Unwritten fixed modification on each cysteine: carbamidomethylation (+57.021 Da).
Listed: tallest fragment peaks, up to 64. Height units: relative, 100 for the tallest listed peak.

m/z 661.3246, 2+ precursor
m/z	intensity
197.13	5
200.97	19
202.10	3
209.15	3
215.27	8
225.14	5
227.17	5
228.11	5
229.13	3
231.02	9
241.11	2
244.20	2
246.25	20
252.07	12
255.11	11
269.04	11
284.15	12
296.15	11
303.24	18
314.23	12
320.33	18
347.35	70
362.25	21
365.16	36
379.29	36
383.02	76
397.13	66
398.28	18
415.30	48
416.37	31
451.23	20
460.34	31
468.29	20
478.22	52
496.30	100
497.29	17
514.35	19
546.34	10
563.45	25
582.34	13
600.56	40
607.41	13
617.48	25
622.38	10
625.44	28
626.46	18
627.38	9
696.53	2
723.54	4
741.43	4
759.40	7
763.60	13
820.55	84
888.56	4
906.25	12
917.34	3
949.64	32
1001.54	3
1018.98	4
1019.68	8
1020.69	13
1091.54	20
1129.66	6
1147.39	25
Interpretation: TEAAEGVTM[Oxidation]IQR - 0.99
Mods: oxidation on M9
Chemical formula: C53H92N16O21S
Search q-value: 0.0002
Protein: Methyl-accepting chemotaxis protein TlpC (tlpC, P39209)
Location: 461-472
Taxon: Bacillus subtilis
Stretches of unproven order: T1-E2, V7-T8, M9-I10, Q11-R12
Assigned peaks:
231.02 b2
284.15 b3-H2O
303.24 y2
546.34 y4-NH3 or y10++
563.45 y4
741.43 b8-H2O
759.40 b8
763.60 y6
820.55 y7
888.56 b9-H2O
949.64 y8
1001.54 b10-H2O
1019.68 b10
1020.69 y9
1091.54 y10
1129.66 b11-H2O

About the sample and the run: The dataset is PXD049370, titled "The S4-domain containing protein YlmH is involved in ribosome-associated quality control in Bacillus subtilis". Origin (species): Bacillus subtilis subsp. subtilis str. 168. Conditions of this sample: strain: 168; material: cells; medium: LB; extract: anti-FLAG affinity pull-down, in-gel tryptic digest. Protease: trypsin. Analysis was carried out on Q Exactive Plus. The fragment scans are low resolution (about ±0.5 m/z).